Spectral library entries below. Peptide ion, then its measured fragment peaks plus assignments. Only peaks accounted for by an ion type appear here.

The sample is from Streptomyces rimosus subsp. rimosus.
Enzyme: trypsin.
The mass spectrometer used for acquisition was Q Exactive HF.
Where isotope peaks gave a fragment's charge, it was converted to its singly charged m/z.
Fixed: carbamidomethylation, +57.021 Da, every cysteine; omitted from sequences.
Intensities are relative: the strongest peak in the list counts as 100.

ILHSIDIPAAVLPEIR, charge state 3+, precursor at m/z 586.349
<pre>
mz 158.093 abund 12 "y1-NH3"
mz 175.120 abund 100 "y1"
mz 240.134 abund 9 "PAA internal"
mz 288.205 abund 18 "y2"
mz 514.299 abund 37 "y4"
mz 627.386 abund 19 "y5"
mz 679.381 abund 24 "b6"
mz 726.456 abund 11 "y6"
mz 792.466 abund 23 "b7"
mz 797.495 abund 14 "y7"
mz 868.533 abund 13 "y8"
</pre>
P(correct): 99%

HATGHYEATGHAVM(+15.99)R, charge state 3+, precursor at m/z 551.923
<pre>
mz 136.076 abund 63 "imm Y"
mz 175.119 abund 15 "y1"
mz 181.109 abund 38 "a2"
mz 191.094 abund 12 "b2-H2O"
mz 209.104 abund 100 "b2"
mz 296.136 abund 10 "TGH internal"
mz 310.152 abund 6 "b3"
mz 334.151 abund 14 "b6 2+"
mz 357.224 abund 6 "y3-CH4SO"
mz 421.225 abund 6 "y3"
mz 428.263 abund 21 "y4-CH4SO"
mz 434.194 abund 10 "b8 2+"
mz 492.259 abund 15 "y4"
mz 504.231 abund 65 "b5"
mz 513.232 abund 7 "b10 2+"
mz 612.303 abund 12 "y5-NH3"
mz 622.345 abund 19 "y6-CH4SO"
mz 629.326 abund 7 "y5"
mz 686.346 abund 5 "y6"
mz 723.395 abund 23 "y7-CH4SO"
mz 787.390 abund 8 "y7"
mz 794.427 abund 32 "y8-CH4SO"
mz 796.342 abund 43 "b7"
mz 858.434 abund 15 "y8"
mz 923.471 abund 21 "y9-CH4SO"
mz 987.475 abund 6 "y9"
mz 1025.463 abund 6 "b10"
mz 1086.542 abund 15 "y10-CH4SO"
mz 1381.672 abund 21 "y13-CH4SO"
mz 1516.713 abund 9 "y14"
</pre>
P(correct): 99%

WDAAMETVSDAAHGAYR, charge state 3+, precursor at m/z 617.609
<pre>
mz 136.076 abund 6 "imm Y"
mz 159.092 abund 61 "imm W"
mz 159.113 abund 32 "VS-CO internal"
mz 173.129 abund 14 "TV-CO internal"
mz 175.090 abund 5 "AM-CO internal"
mz 175.119 abund 21 "y1"
mz 187.072 abund 8 "DA internal"
mz 187.108 abund 51 "VS internal"
mz 201.124 abund 7 "TV internal"
mz 203.085 abund 6 "AM internal"
mz 258.109 abund 14 "DAA internal"
mz 261.091 abund 11 "ME internal"
mz 274.123 abund 6 "AAM internal"
mz 302.114 abund 28 "b2"
mz 338.182 abund 4 "y2"
mz 344.128 abund 8 "MET-H2O internal"
mz 362.138 abund 6 "MET internal"
mz 373.151 abund 18 "b3"
mz 409.219 abund 5 "y3"
mz 466.242 abund 39 "y4"
mz 603.300 abund 55 "y5"
mz 674.337 abund 21 "y6"
mz 745.375 abund 44 "y7"
mz 860.402 abund 30 "y8"
mz 947.434 abund 100 "y9"
mz 1046.503 abund 40 "y10"
mz 1147.552 abund 47 "y11"
mz 1258.584 abund 16 "y12-H2O"
mz 1276.593 abund 27 "y12"
mz 1407.631 abund 11 "y13"
</pre>
P(correct): 99%

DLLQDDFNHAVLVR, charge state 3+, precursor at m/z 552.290
<pre>
mz 120.081 abund 27 "imm F"
mz 143.118 abund 5 "AV-CO internal"
mz 158.092 abund 4 "y1-NH3"
mz 171.113 abund 4 "AV internal"
mz 175.120 abund 40 "y1"
mz 201.124 abund 100 "a2"
mz 209.104 abund 6 "HA internal"
mz 229.119 abund 35 "b2"
mz 242.150 abund 8 "LQ internal"
mz 244.094 abund 3 "QD internal"
mz 257.162 abund 4 "y2-NH3"
mz 263.102 abund 4 "DF internal"
mz 274.188 abund 6 "y2"
mz 347.721 abund 4 "y6 2+"
mz 387.273 abund 11 "y3"
mz 404.743 abund 7 "y7 2+"
mz 478.280 abund 6 "y8 2+"
mz 486.341 abund 16 "y4"
mz 557.379 abund 27 "y5"
mz 584.790 abund 5 "y10-NH3 2+"
mz 648.332 abund 16 "y11-H2O 2+"
mz 657.334 abund 3 "y11 2+"
mz 694.436 abund 22 "y6"
mz 713.868 abund 3 "y12 2+"
mz 808.479 abund 16 "y7"
mz 955.558 abund 5 "y8"
mz 1070.573 abund 12 "y9"
mz 1185.610 abund 29 "y10"
mz 1296.641 abund 53 "y11-NH3"
</pre>
P(correct): 99%